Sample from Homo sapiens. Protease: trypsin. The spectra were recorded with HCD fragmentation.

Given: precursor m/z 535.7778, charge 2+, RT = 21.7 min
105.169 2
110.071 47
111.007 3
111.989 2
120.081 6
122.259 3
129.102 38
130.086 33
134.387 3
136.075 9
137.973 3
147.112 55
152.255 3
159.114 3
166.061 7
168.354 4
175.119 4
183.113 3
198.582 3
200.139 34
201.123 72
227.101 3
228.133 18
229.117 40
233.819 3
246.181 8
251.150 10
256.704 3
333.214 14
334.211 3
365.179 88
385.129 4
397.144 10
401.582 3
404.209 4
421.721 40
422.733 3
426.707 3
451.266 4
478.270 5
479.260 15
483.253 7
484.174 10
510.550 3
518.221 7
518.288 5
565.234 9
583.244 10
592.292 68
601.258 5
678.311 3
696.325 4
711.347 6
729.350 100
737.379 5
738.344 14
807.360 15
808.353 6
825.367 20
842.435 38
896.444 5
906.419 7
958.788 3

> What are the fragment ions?
147.11 -> y_1 +K, 246.18 -> y_2 +V, 333.21 -> y_3 +S, 592.29 -> y_6 +GSD, 729.35 -> y_7 +H, 365.18 -> y_7++, 842.44 -> y_8 +I, 421.72 -> y_8++, 229.12 -> b_2 +N(deam)I, 479.26 -> b_4 +IH, 738.34 -> b_7 +GSD, 825.37 -> b_8 +S, 129.10 -> y_1-H2O, 130.09 -> y_1-NH3, 711.35 -> y_7-H2O, 807.36 -> b_8-H2O, 201.12 -> a_2, 451.27 -> a_4, 251.15 -> IH internal, 397.14 -> HGSD internal, 110.07 -> immonium H

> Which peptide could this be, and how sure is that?
N(deam)IIHGSDSVK, near certain, 99%

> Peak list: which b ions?
b2, b4, b7 and b8.